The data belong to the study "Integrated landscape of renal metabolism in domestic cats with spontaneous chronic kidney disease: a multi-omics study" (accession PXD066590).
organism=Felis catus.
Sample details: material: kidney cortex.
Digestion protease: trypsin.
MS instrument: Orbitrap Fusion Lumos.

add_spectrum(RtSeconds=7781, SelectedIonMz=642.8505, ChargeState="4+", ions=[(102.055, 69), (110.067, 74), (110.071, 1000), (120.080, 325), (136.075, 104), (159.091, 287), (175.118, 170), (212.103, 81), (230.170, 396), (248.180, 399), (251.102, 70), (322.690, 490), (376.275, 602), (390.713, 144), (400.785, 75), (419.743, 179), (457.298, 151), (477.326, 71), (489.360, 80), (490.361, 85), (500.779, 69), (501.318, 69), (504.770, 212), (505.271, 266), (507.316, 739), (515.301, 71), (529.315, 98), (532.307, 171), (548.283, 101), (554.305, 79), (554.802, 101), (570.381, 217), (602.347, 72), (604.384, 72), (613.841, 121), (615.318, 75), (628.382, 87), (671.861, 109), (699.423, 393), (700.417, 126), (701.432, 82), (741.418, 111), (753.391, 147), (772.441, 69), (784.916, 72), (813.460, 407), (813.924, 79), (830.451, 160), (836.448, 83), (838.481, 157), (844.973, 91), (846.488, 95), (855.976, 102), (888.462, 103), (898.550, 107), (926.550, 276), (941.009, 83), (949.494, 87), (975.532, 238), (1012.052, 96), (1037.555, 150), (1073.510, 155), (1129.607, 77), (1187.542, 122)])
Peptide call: [+229.1629]-GIGIENIHYLNDGLWHMK[+229.1629]
Match confidence: almost certain
Other possibilities: n/a
Modifications: a TMT 6/10/11-plex tag on the N-terminus and a TMT 6/10/11-plex tag on K18
Formula: C112[13C]8H184N28[15N]2O30S
Calculated monoisotopic mass: 2567.3724 Da
Mass error: +0.2 ppm
Intensity explained: 56%
Protein: Malignant T-cell-amplified sequence (MCTS1, A0ABI7VVT8)
Protein's organism: Felis catus
Residues whose order the peaks leave open: G1-G3, N11-D12, G13-L14
Matched peaks:
102.06 → Imm-E
110.07 → Imm-H
136.08 → Imm-Y
159.09 → Imm-W
230.17 → intact tag
322.69 → y3++
376.28 → y1+
457.30 → b3+
500.78 → y6++
507.32 → y2+
532.31 → b8++
548.28 → y11+++
570.38 → b4+
613.84 → b9++
615.32 → y8++
671.86 → y9++
699.42 → b5+
753.39 → y10++
784.92 → b12++
813.46 → b6+
830.45 → y4+
898.55 → a7+
926.55 → b7+